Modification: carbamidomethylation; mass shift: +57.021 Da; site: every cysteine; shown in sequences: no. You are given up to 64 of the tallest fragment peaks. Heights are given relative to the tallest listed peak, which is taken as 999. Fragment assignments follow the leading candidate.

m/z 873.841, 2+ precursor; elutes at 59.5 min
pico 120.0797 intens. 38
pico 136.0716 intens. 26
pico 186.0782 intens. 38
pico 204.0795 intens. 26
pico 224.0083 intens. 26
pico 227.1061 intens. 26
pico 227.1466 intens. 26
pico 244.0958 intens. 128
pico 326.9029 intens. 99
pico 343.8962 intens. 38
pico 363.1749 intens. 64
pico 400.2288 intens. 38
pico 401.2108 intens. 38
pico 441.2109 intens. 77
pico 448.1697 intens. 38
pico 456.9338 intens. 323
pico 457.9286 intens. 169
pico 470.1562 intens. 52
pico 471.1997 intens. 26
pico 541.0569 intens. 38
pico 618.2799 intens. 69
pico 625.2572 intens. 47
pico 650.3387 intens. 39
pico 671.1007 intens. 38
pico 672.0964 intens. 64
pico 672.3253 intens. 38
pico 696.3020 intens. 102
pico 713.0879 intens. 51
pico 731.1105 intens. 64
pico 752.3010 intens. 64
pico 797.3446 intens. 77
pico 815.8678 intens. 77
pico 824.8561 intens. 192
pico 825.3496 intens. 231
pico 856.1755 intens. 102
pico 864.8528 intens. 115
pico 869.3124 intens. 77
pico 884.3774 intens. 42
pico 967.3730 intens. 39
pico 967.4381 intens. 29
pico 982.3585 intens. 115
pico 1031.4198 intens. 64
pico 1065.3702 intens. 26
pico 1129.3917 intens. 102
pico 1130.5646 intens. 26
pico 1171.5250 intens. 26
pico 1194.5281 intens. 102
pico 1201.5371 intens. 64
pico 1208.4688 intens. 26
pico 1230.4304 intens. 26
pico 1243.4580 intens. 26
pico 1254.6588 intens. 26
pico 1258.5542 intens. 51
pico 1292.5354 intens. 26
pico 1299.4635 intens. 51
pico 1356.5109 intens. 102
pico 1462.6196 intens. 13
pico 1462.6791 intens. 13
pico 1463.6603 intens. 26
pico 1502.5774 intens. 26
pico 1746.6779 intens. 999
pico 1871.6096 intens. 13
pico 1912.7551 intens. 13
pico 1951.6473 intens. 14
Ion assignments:
- 120.0797: F immonium
- 244.0958: b3
- 441.2109: y3
- 618.2799: b7
- 625.2572: y5-H3PO4
- 696.3020: y6-H3PO4
- 752.3010: y13^2
- 797.3446: y7-H3PO4
- 824.8561: precursor-H3PO4^2
- 864.8528: precursor-H2O^2
- 884.3774: y8-H3PO4
- 982.3585: y8
- 1031.4198: y9-H3PO4
- 1129.3917: y9
- 1201.5371: y11-H3PO4
- 1208.4688: b13-H3PO4
- 1258.5542: y12-H3PO4
- 1356.5109: y12
- 1462.6196: y14-H3PO4
- 1502.5774: b15-H3PO4
- 1746.6779: precursor
Candidate peptides:
1. DAGFGGLM(+15.99)STAS(+79.97)DM(+15.99)FK - 98%
Modified residues: oxidation on M8, phosphorylation on S12 and oxidation on M14 | Theoretical neutral mass: 1745.6678 Da | Cleavages seen: 5 of 15 | Residues the ladder does not order: D1-G3, G5-L7, S9-D13, M14-K16

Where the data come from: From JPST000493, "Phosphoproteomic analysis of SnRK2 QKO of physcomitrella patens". Conditions of this sample: organism: Physcomitrella patens. Cleaved with trypsin. Acquisition instrument: TripleTOF 5600.